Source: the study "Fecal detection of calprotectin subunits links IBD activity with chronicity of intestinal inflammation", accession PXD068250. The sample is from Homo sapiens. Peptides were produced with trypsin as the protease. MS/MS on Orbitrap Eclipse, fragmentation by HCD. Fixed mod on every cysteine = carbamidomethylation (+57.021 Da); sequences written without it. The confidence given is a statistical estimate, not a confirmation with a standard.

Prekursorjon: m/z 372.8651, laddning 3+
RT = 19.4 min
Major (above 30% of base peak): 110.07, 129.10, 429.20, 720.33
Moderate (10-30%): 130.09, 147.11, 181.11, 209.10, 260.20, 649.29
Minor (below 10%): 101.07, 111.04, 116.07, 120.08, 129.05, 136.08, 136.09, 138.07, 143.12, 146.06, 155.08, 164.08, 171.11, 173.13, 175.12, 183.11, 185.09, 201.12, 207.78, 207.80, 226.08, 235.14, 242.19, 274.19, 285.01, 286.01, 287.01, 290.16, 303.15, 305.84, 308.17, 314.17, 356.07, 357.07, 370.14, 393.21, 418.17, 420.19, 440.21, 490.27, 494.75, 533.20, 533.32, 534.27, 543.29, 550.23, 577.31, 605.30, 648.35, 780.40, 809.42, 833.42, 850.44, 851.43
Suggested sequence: HAVYRDDLK
Confidence in the match: confident
Mods: none; Theoretical neutral mass: 1115.5724 Da; Error: +1.0 ppm; Backbone bonds with an ion: 5 of 8; Protein match: Protein S100-A8 (S100A8, P05109); Protein positions: 27-35; Species: Homo sapiens; Termini: one end was not made by the enzyme; Residues the ladder does not order: H1-A2, Y4-R5
Peak assignments: imm. H 110.07; y1-H2O 129.10; y1-NH3 130.09; imm. Y 136.08; internal-AV-CO 143.12; y1 147.11; internal-AV 171.11; a2 181.11; b2 209.10; y2-H2O 242.19; y2 260.20; b3-H2O 290.16; b3 308.17; b5++ 314.17; b7-H2O++ 420.19; b7++ 429.20; internal-VYRD 534.27; internal-YRDD 550.23; y6 809.42